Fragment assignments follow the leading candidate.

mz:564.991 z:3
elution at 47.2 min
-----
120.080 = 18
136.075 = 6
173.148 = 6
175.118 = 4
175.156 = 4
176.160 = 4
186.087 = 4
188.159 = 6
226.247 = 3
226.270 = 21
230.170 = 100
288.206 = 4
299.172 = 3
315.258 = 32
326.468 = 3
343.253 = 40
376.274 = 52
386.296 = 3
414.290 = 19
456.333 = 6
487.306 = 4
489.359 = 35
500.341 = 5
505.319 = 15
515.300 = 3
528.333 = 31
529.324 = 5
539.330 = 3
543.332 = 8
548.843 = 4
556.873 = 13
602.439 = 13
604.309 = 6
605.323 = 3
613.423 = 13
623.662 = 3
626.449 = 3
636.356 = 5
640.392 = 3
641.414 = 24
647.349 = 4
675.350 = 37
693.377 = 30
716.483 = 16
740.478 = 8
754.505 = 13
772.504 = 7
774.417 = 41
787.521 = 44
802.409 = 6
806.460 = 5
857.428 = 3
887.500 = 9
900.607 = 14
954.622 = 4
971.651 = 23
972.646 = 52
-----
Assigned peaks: [(230.170, "intact tag"), (376.274, "y1"), (774.417, "b6"), (675.350, "b5"), (693.377, "y4"), (505.319, "y2"), (887.500, "b7"), (604.309, "b4"), (636.356, "y3"), (806.460, "y5"), (487.306, "y2-H2O"), (647.349, "a5")]
Candidate: (+229.16)-TEGSAVILGMEK(+229.16), probability 0.99
Monoisotopic mass: 1691.9534 Da; Intensity explained: 36%; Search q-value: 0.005

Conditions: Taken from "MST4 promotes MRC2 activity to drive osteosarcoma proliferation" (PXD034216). The sample was sourced from Homo sapiens. Sample details: strain: SaOS-2; material: osteosarcoma cells; tmt mix: MST4 overexpression and empty vector control, three replicates each. Digestion of the proteins employed trypsin. Fragment spectra were generated by HCD and measured on Orbitrap Fusion.